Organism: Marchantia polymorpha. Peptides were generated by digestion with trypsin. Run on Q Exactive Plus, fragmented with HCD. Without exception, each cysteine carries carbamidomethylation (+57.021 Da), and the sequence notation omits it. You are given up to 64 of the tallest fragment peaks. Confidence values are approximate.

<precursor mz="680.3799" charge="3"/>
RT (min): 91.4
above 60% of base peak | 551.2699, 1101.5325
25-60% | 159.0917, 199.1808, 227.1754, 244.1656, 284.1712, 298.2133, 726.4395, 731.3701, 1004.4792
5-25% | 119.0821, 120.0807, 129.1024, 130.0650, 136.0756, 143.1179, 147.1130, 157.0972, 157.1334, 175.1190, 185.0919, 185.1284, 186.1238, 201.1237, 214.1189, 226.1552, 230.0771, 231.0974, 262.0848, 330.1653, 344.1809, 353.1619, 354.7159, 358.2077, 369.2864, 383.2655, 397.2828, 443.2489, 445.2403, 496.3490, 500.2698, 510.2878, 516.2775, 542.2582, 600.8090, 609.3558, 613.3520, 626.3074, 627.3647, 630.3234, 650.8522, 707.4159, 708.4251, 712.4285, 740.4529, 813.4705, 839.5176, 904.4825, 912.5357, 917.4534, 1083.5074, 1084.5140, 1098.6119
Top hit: LLAVVTEIVPSWTNASNPK
Chance of being right: 99%
Not ruled out: none close
PTMs: none
Theoretical neutral mass: 2038.1099 Da
Precursor mass error: +3.9 ppm
Explained intensity: 68%
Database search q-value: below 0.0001
Protein: 2-hydroxyacyl-CoA lyase (AXG93_3114s1020, A0A176W849)
Taxon: Marchantia polymorpha
Observed mass: 2038.118 Da
Order taken from the database: T6-E7
Peak labels:
y10	1101.5325
y10(2+)	551.2699
a2	199.1808
b2	227.1754
y7	731.3701
imm. W	159.0917
y9	1004.4792
y2	244.1656
b7	726.4395
b3	298.2133
y6	630.3234
y8	917.4534
b7-18	708.4251
b4	397.2828
internal-PS	185.0919
internal-TEI	344.1809
y10-17	1084.5140
b8	839.5176
internal-VTEI	443.2489
y5	516.2775
y4	445.2403
internal-LAVV	383.2655
y1	147.1130
internal-PS-28	157.0972
internal-TE	231.0974
internal-VT	201.1237
y4-18(2+)	214.1189
internal-LA	185.1284
y3	358.2077
y1-18	129.1024
a4	369.2864
y2-18	226.1552
b5	496.3490
internal-VTE	330.1653
y11(2+)	600.8090
internal-LA-28	157.1334